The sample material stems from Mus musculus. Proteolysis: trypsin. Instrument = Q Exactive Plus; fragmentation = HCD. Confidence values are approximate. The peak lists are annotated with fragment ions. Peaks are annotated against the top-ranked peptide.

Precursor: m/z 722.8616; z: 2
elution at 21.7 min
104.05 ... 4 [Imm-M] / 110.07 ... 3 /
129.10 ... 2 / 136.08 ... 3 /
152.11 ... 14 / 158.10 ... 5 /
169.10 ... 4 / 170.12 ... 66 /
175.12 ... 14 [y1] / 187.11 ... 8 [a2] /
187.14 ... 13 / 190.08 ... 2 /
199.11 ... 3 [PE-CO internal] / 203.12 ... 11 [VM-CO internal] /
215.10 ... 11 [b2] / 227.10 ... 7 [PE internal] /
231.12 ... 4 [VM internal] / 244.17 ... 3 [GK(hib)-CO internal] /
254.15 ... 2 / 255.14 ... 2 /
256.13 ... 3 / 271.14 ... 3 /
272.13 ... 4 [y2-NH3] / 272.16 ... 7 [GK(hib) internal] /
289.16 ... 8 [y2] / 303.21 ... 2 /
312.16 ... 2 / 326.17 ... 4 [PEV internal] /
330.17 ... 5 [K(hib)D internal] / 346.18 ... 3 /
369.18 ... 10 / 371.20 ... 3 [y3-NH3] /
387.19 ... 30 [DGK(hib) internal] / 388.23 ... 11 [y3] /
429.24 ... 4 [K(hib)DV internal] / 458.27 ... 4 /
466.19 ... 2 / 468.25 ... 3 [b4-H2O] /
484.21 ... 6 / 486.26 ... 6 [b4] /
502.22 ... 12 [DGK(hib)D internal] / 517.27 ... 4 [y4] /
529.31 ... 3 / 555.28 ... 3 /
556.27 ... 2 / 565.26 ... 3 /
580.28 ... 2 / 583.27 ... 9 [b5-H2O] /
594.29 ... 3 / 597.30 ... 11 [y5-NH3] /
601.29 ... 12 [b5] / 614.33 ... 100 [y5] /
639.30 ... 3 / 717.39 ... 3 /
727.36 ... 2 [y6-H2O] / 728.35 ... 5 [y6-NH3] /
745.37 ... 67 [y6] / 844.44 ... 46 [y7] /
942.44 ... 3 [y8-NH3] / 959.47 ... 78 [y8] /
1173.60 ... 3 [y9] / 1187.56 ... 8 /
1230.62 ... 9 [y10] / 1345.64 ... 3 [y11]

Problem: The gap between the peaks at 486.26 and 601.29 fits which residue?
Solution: The observed gap, 115.03, agrees with the residue mass of aspartate (D), 115.03.

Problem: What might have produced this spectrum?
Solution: VDGK(hib)DVMPEVNR
How sure: 0.90